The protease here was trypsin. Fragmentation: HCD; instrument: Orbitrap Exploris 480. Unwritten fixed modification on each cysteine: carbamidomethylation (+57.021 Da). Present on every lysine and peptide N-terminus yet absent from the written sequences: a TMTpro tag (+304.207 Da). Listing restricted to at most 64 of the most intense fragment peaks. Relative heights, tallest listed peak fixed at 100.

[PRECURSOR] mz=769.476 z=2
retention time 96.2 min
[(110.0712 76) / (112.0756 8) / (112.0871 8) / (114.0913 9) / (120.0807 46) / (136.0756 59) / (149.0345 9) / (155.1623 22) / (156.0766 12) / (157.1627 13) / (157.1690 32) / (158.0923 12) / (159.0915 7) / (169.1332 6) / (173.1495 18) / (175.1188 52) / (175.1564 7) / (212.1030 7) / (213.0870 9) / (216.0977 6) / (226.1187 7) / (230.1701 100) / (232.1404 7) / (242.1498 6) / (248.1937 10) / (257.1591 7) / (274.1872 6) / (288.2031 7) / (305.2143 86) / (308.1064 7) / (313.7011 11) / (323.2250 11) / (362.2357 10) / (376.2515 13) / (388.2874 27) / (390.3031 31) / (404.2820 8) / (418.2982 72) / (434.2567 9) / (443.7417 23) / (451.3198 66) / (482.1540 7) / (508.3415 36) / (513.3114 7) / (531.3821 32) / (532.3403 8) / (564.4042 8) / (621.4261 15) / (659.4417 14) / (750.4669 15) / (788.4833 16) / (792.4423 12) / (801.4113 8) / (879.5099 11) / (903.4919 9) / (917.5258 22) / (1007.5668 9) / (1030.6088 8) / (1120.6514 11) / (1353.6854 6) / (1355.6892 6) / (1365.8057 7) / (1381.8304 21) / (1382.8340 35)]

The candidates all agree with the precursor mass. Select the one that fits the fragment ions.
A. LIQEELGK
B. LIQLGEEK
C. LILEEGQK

A

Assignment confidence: confident, 99%
Peak annotations:
305.21 whole tag
418.30 b1
451.32 y1
508.34 y2
531.38 b2
390.30 a1
917.53 b5
788.48 b4
750.47 y4
621.43 y3
659.44 b3
1120.65 y7
879.51 y5
1007.57 y6
1030.61 b6